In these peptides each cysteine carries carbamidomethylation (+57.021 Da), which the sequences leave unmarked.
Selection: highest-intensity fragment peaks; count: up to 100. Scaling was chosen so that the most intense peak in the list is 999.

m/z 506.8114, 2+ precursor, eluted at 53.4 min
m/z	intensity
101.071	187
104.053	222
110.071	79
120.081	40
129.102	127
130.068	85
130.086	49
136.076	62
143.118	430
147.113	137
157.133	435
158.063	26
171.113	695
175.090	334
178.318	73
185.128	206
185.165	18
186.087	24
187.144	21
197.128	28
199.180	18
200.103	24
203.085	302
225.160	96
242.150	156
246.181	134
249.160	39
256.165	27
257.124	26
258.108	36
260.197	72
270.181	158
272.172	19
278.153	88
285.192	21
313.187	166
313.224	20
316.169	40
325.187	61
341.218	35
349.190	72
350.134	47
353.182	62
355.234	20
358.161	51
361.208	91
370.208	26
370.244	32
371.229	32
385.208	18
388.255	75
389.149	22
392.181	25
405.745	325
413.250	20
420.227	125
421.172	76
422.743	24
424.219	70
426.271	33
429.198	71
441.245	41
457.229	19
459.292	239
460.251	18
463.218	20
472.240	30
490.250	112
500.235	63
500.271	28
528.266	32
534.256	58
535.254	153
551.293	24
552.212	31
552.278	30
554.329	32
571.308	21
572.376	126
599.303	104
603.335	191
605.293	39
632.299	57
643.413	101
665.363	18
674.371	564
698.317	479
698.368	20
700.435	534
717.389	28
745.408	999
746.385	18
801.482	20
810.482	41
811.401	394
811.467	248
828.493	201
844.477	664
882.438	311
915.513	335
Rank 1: ALQGALAQLK
Match confidence: 99%
Modified residues: none
Molecular formula: C45H81N13O13
Theoretical neutral mass: 1011.6077 Da
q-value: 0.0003
Observed mass: 1011.608 Da
Fragment ions: immonium Q (101.071), y1-H2O (129.102), y1-NH3 (130.086), y1 (147.113), a2 (157.133), b2 (185.128), internal GAL (242.150), internal ALA (256.165), internal QGA (257.124), y2 (260.197), a3 (285.192), b3 (313.187), b4-NH3 (353.182), b4 (370.208), y3-H2O (370.244), y3-NH3 (371.229), y3 (388.255), a5 (413.250), b5-NH3 (424.219), internal LAQL (426.271), b5 (441.245), y4 (459.292), b6 (554.329), y5 (572.376), y6 (643.413), y7 (700.435), y8-NH3 (811.467), y8 (828.493)
Apparently also in the isolation window: VAVAALEDVK/2 at m/z 507.80, with b2 (171.113), y2 (246.181), b3 (270.181), b4 (341.218), y3 (361.208), y4 (490.250), y5 (603.335), y6 (674.371), y7 (745.408), y8 (844.477), y9 (915.513)

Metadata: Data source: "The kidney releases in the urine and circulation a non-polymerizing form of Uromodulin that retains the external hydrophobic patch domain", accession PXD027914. Sample conditions: organism: Homo sapiens; method: Orbitrap Fusion Lumos, trypsin digest, EThcD. The proteins had been digested by trypsin. Which fragmentation method? HCD.